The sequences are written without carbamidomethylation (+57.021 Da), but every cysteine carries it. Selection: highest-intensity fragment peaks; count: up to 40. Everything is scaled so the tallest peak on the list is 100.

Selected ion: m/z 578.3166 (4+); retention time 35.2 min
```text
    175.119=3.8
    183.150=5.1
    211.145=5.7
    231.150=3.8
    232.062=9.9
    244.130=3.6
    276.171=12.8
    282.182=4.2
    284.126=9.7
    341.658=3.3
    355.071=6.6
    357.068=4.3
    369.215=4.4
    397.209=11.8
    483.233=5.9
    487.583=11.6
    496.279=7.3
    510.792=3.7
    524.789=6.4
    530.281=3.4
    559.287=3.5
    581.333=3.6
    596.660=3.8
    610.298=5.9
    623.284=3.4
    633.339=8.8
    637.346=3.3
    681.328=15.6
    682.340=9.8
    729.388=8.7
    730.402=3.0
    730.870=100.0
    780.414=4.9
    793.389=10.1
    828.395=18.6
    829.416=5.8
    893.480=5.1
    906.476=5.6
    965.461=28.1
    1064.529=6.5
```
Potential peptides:
1) AATPLAPLHNPAHLIGIEATM[Oxidation]R, probability 0.90
Formula: C102H168N30O29S; Error: +2.5 ppm; Matched intensity: 12%; Bonds covered: 6 of 21
Labelled peaks: 175.119 (y1), 244.130 (b3), 559.287 (y5-CH4SO), 623.284 (y5), 637.346 (b13-H2O^2), 729.388 (y7-CH4SO), 793.389 (y7), 893.480 (y16^2), 906.476 (y8)

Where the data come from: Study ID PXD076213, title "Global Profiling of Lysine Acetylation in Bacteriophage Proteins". Proteins were digested with trypsin. The mass spectrometer used was Q Exactive HF, with HCD as the fragmentation method.